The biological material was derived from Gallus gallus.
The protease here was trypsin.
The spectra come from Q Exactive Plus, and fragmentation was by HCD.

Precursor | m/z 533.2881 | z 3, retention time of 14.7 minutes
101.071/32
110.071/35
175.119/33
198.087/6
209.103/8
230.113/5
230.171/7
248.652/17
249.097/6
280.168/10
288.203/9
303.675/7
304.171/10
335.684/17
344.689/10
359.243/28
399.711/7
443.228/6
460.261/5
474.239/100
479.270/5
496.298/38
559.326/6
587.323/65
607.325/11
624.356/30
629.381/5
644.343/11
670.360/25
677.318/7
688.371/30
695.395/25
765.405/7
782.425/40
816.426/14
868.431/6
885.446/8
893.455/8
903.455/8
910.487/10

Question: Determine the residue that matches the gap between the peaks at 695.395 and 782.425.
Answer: Gap 87.030: serine (S), residue mass 87.032.

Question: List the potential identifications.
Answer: [TMT6plex]-EDITQSAQHALR
Certainty: 99%

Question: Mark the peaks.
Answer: {"101.071": "imm Q", "110.071": "imm H", "175.119": "y1", "209.103": "internal HA", "230.113": "internal TQ", "230.171": "tag ion", "248.652": "y4^2", "288.203": "y2", "304.171": "y5-NH3^2", "359.243": "y3", "474.239": "b2", "479.270": "y4-NH3", "496.298": "y4", "559.326": "a3", "587.323": "b3", "607.325": "y5-NH3", "624.356": "y5", "670.360": "b4-H2O", "688.371": "b4", "695.395": "y6", "765.405": "y7-NH3", "782.425": "y7", "816.426": "b5", "885.446": "b6-H2O", "893.455": "y8-NH3", "903.455": "b6", "910.487": "y8"}

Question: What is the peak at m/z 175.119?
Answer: The ion y1 gives the peak at m/z 175.119; it corresponds to the last residue (R), charge 1+.

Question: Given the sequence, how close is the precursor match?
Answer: The calculated value is m/z 533.2880, and the resulting error is +0.1 ppm.

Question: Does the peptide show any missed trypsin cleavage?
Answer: Zero.

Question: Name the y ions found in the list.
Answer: y1, y2, y3, y4, y5, y6, y7 and y8.